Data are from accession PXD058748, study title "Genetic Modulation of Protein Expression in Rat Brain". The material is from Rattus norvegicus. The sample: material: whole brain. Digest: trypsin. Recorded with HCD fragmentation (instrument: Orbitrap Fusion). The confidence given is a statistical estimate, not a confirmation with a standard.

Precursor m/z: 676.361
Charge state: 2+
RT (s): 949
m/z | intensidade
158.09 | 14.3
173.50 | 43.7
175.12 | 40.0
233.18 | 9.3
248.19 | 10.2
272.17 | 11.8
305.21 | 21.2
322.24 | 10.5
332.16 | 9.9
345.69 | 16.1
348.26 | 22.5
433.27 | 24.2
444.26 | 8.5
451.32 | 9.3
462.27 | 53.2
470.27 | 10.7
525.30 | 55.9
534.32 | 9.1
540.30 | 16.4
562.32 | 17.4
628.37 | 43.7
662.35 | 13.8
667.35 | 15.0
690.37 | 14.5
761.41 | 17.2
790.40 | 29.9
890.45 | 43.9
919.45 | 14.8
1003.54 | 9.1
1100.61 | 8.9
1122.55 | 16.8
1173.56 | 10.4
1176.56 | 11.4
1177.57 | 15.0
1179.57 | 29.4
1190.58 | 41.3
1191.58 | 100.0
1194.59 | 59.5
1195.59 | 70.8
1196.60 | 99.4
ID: [TMTpro]-QEQAELSSR - 0.99
Intensity explained: 33%
Backbone bonds with an ion: 7 of 8
Organism: Rattus norvegicus
Observed mass: 1350.707 Da
Residues the ladder does not order: none
Assigned peaks:
ion	m/z
y1-NH3	158.09
y1	175.12
intact tag	305.21
y3-NH3	332.16
b1	433.27
y4-H2O	444.26
y4	462.27
a2	534.32
b2	562.32
y6	662.35
prec-H2O^2	667.35
b3	690.37
b4	761.41
y7	790.40
b5	890.45
y8	919.45
b6	1003.54